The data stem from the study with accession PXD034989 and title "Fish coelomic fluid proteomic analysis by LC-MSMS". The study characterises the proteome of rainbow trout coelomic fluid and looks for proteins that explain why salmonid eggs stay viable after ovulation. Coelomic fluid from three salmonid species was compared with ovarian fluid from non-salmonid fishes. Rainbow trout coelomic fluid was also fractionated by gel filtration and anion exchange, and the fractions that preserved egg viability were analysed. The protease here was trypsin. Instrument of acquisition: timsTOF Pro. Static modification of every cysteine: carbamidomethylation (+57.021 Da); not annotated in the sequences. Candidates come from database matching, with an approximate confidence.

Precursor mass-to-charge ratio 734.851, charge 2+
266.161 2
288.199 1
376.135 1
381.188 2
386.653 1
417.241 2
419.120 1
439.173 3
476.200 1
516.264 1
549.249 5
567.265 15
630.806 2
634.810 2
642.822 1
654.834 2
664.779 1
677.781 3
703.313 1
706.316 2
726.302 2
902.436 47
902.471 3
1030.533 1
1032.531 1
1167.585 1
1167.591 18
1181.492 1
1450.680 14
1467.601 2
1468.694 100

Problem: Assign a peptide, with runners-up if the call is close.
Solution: WDHKPVCEEIR
Confidence in the match: 0.99
Alternative assignments: nothing close

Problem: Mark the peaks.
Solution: y2 288.199 | y3 417.241 | y5 706.316 | y7 902.436 | y8 1030.533 | y9 1167.591 | b3 439.173 | b4 567.265 | b9 1181.492 | b4-H2O 549.249 | precursor 1468.694 | internal DHK 381.188 | internal CEE 419.120